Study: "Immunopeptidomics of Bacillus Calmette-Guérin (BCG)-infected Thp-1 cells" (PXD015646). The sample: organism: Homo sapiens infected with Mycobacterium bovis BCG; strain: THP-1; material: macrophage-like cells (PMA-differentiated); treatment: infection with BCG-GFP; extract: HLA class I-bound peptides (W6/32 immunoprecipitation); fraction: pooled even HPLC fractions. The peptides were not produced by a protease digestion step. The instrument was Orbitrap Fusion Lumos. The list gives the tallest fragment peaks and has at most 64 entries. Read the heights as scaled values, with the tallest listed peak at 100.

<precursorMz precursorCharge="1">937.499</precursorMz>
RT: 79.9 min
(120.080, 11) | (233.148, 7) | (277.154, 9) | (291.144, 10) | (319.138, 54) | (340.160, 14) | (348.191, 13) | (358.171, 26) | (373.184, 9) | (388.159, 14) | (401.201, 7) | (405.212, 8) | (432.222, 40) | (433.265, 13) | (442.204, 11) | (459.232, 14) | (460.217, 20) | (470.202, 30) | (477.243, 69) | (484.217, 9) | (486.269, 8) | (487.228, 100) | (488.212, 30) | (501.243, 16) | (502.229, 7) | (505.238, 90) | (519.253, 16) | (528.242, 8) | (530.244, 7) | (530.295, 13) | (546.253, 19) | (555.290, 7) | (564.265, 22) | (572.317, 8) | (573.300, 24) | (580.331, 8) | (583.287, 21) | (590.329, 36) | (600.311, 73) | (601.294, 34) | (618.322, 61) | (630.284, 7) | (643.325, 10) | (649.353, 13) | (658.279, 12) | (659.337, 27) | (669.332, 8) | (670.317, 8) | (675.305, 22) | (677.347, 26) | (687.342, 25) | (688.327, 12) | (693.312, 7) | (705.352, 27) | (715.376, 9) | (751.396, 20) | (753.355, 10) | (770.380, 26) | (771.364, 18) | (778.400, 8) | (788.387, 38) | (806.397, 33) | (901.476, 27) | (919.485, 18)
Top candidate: SVNGFISTL
Certainty: secure
Modified residues: none | Theoretical neutral mass: 936.4916 Da | Intensity explained: 62% | Bond coverage: 6 of 8 | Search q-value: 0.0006 | Precursor neutral mass: 936.492 Da
Fragment annotation: 120.080 imm F; 233.148 y2; 319.138 int(NGF); 340.160 b4-H2O; 348.191 int(FIS); 358.171 b4; 405.212 int(GFIS); 432.222 int(NGFI); 433.265 y4; 477.243 a5; 487.228 b5-H2O; 488.212 b5-NH3; 505.238 b5; 580.331 y5; 590.329 a6; 600.311 b6-H2O; 601.294 b6-NH3; 618.322 b6; 687.342 b7-H2O; 688.327 b7-NH3; 705.352 b7; 751.396 y7; 778.400 a8; 788.387 b8-H2O; 806.397 b8; 919.485 prec-H2O